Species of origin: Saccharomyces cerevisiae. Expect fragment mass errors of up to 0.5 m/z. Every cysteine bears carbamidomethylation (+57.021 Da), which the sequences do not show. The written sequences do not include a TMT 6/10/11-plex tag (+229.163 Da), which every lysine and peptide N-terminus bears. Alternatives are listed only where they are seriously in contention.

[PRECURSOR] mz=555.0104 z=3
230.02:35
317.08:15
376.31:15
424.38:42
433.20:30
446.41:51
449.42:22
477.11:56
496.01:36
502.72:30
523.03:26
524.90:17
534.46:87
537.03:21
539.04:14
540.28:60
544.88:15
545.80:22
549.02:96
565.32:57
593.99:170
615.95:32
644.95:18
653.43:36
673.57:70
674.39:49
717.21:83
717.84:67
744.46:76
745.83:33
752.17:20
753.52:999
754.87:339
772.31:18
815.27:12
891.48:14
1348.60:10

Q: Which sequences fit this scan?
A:
1) SCPVVKTGK, 99%

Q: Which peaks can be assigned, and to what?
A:
376.31,y1 +K
433.20,y2 +G
534.46,y3 +T
446.41,y4²⁺ +K
496.01,y5²⁺ +V
545.80,y6²⁺ +V
593.99,y7²⁺ +P
477.11,b2 +SC
673.57,b4 +PV
565.32,b6²⁺ +VK
615.95,b7²⁺ +T
549.02,p-H2O³⁺

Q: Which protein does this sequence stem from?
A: Translation initiation factor RLI1 (RLI1, Q03195), residues 28 to 36.

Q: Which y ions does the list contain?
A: y1, y2, y3, y4, y5, y6 and y7.